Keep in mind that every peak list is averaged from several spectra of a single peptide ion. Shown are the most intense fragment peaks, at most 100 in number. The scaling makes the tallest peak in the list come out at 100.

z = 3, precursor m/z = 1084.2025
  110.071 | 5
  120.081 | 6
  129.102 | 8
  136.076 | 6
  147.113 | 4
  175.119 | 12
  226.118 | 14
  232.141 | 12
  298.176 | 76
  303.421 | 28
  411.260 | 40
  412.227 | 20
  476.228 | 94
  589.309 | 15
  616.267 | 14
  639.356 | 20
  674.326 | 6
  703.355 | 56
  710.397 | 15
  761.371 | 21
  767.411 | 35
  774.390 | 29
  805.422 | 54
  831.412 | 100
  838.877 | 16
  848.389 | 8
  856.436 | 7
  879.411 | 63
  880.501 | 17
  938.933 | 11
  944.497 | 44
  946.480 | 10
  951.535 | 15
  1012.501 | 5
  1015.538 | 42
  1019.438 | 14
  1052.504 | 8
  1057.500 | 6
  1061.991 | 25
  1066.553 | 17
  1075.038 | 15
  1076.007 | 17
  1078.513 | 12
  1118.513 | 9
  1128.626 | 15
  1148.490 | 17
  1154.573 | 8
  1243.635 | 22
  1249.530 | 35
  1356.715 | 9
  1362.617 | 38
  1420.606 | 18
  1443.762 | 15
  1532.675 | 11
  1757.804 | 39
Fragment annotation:
ion	m/z
y1	175.12
y2	232.14
y4-CH4SO	412.23
y4	476.23
y5	589.31
b11-H2O 2+	616.27
y7-CH4SO	639.36
y7	703.36
y8-CH4SO	710.40
y9-CH4SO	767.41
y8	774.39
y9	831.41
b16-H2O 2+	838.88
y10-CH4SO	880.50
b18-H2O 2+	938.93
y10	944.50
y11-CH4SO	951.54
y11	1015.54
b9	1019.44
b20 2+	1061.99
precursor-NH3 3+	1078.51
y12	1128.63
b10	1148.49
y13	1243.64
b11	1249.53
y14	1356.72
b12	1362.62
y15	1443.76
b14-H2O	1532.68
Match: LGEDRSM(ox)DVETISTGSLSLDIALGAGGLPM(ox)GR (99%)
Modifications: oxidation on M7 and oxidation on M30
Chemical formula: C134H228N38O51S2
Monoisotopic mass: 3249.5857 Da
Bonds covered: 17 of 31
Protein's organism: Escherichia coli

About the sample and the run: Sample source (organism): Escherichia coli. Fragmented by HCD.